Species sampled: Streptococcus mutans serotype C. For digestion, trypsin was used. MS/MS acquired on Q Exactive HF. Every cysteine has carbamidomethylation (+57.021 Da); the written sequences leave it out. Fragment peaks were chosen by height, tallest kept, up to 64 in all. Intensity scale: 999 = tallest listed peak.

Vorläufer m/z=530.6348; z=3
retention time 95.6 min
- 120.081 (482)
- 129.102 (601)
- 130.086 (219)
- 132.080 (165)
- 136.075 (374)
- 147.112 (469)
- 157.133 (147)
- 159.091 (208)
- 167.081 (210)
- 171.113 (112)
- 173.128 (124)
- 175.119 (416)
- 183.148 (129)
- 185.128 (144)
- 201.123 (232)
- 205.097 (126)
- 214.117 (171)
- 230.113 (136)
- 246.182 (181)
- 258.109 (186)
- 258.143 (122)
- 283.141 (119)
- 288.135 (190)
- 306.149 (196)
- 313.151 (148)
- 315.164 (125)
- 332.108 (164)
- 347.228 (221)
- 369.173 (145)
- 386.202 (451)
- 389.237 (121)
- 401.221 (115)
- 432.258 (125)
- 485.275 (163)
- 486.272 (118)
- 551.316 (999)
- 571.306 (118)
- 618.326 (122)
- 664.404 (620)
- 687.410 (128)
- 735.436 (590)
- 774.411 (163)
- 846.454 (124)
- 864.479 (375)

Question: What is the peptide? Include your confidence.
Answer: VNSLALQEALGFTVK
Chance of being right: 99%
Other contenders: none

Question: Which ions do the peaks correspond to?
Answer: 551.316 y5; 664.404 y6; 129.102 y1-18; 735.436 y7; 120.081 imm(F); 147.112 y1; 386.202 internal NSLA; 864.479 y8; 201.123 internal SL; 347.228 y3; 130.086 y1-17; 258.109 internal QE; 246.182 y2; 214.117 b2; 485.275 b5; 157.133 internal LA-28; 185.128 internal LA; 230.113 internal QE-28; 205.097 internal GF; 315.164 internal NSL; 173.128 internal SL-28; 283.141 b3-18; 171.113 internal LG